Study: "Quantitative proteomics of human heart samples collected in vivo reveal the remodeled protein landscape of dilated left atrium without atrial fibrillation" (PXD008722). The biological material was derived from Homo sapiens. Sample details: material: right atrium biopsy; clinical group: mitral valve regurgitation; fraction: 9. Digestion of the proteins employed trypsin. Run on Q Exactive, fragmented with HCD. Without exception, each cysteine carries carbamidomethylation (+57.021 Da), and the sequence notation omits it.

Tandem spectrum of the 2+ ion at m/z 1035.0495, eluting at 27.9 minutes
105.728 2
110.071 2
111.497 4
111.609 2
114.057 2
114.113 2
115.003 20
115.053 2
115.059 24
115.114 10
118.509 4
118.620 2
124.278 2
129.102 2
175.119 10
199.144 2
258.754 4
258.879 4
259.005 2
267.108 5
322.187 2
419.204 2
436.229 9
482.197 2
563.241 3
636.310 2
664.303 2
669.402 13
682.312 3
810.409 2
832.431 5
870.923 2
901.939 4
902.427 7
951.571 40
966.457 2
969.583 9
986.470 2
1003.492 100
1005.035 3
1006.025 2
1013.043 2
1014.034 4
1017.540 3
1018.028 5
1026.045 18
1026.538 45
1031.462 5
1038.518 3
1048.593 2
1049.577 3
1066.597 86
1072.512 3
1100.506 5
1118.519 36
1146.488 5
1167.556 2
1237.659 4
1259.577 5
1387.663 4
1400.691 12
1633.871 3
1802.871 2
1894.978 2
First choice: VVLNSRPGKN(deam)GNPVAENFR
Certainty: 99%
Chemical formula: C89H145N29O28
Precursor error: +1.5 ppm
Matched intensity: 70%
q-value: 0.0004
Protein: Prostaglandin reductase 2 (PTGR2, Q8N8N7)
Organism: Homo sapiens
Assignments: {"y(1)": 175.119, "b(2)": 199.144, "y(2)": 322.187, "y(3)-NH3": 419.204, "y(3)": 436.229, "y(5)": 636.310, "b(6)": 669.402, "y(7)": 832.431, "y(16)-NH3^2": 870.923, "b(9)": 951.571, "y(9)-NH3": 986.470, "y(9)": 1003.492, "parent-H2O^2": 1026.045, "parent-NH3^2": 1026.538, "b(10)-H2O": 1048.593, "b(10)-NH3": 1049.577, "b(10)": 1066.597, "y(10)-H2O": 1100.506, "y(10)": 1118.519, "b(12)": 1237.659, "y(13)": 1400.691, "b(16)": 1633.871, "b(18)": 1894.978}